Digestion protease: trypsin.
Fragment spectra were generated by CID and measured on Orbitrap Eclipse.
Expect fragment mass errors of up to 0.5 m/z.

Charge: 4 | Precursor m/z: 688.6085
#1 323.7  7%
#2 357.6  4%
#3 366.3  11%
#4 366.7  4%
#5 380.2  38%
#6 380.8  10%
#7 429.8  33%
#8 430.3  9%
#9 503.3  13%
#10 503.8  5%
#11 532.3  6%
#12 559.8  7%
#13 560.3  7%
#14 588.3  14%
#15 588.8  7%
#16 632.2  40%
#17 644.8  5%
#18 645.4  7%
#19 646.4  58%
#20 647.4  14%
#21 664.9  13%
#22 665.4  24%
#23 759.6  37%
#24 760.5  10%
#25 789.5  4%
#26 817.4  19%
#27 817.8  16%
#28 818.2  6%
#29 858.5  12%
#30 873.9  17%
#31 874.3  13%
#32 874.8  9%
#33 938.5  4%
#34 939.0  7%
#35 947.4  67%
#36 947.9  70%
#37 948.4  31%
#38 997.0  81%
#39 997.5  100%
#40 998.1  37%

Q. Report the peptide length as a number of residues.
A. The peptide has 21 residues.

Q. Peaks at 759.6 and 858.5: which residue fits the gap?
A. With a residue mass of 99.1, valine (V) matches the gap of 98.9.

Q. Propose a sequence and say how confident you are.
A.
- (tmtpro)-INNIVFLDTELGDEEDVAERR 0.99

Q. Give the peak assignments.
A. 588.3 y10^2; 644.8 y11^2; 873.9 y15^2; 947.9 y16^2; 632.2 y16^3; 997.0 y17^2; 665.4 y17^3; 532.3 b2; 646.4 b3; 759.6 b4; 858.5 b5; 503.3 b6^2; 938.5 y16-H2O^2; 817.4 y14^2 or b12^2; 647.4 b3 isotope; 760.5 b4 isotope

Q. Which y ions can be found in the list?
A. y10, y11, y15, y16 and y17.

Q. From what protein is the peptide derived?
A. Uncharacterized protein (KY5_6403c, A0A291QI82), residues 93 to 113.

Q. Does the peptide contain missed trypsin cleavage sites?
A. The count is 1, after R20.

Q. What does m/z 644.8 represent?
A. The annotation at m/z 644.8 is y11^2, which stands for the last 11 residues (LGDEEDVAERR), charge 2+.